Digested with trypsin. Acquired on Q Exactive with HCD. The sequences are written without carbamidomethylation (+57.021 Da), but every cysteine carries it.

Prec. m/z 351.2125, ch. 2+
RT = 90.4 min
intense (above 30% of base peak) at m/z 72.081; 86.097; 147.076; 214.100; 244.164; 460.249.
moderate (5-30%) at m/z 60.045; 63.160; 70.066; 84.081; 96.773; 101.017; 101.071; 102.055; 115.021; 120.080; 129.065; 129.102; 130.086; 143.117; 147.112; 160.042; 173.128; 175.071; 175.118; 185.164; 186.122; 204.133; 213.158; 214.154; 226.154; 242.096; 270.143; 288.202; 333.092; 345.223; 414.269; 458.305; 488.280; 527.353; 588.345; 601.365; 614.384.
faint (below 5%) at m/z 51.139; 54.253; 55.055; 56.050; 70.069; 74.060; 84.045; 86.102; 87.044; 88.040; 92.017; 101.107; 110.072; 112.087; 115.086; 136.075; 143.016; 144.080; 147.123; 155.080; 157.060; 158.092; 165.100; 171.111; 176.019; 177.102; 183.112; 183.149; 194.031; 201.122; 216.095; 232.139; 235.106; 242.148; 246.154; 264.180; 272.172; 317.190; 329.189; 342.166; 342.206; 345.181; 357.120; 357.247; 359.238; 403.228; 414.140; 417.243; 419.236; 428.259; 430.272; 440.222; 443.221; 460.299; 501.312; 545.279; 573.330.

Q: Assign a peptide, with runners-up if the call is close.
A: SSLGIPK, 99%

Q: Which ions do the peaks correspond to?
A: y1 = 147.112 | y2 = 244.164 | y3 = 357.247 | y4 = 414.269 | y5 = 527.353 | y5++ = 264.180 | y6 = 614.384 | b2 = 175.071 | y1-H2O = 129.102 | y1-NH3 = 130.086 | y2-H2O = 226.154 | b2-H2O = 157.060 | b3-H2O = 270.143 | a1 = 60.045 | a2 = 147.076 | precursor-H2O++ = 342.206 | Imm-P = 70.066 | Imm-K-NH3 = 84.081 | Imm-L/I = 86.097 | Imm-K = 101.107

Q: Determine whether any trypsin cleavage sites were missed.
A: Zero.

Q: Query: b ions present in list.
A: b2.